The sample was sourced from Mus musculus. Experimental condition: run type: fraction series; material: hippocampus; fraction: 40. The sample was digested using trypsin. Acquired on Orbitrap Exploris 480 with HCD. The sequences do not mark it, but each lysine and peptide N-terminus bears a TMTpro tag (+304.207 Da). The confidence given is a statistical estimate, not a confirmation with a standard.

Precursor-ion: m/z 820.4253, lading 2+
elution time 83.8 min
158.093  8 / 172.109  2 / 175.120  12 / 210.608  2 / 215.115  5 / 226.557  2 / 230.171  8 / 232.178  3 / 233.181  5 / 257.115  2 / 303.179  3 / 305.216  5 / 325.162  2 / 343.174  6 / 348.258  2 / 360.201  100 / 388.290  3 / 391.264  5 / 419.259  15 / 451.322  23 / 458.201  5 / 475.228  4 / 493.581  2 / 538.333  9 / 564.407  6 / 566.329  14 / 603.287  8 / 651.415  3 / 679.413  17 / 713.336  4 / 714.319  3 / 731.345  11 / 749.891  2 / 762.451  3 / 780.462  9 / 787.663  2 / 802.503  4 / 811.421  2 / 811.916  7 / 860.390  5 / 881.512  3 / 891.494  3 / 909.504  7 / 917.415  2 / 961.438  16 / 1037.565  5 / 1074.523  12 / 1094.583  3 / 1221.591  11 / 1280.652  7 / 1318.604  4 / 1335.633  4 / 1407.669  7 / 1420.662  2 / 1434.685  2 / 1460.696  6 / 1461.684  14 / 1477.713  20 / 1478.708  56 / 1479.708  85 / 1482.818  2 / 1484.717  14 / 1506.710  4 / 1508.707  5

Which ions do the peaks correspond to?
158.093 = y1-NH3 | 175.120 = y1 | 215.115 = y2-NH3 | 303.179 = y3 | 305.216 = intact tag | 343.174 = y4-NH3 | 360.201 = y4 | 391.264 = a1 | 419.259 = b1 | 458.201 = y5-NH3 | 475.228 = y5 | 538.333 = a2 | 566.329 = b2 | 603.287 = y7 | 651.415 = a3 | 679.413 = b3 | 713.336 = y8-H2O | 714.319 = y8-NH3 | 731.345 = y8 | 762.451 = b4-H2O | 780.462 = b4 | 811.421 = prec-H2O(2+) | 811.916 = prec-NH3(2+) | 860.390 = y9 | 881.512 = a5 | 891.494 = b5-H2O | 909.504 = b5 | 961.438 = y10 | 1037.565 = b6 | 1074.523 = y11 | 1094.583 = b7 | 1221.591 = y12 | 1280.652 = b9

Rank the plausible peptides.
NFLTEQGADGAGR (99%)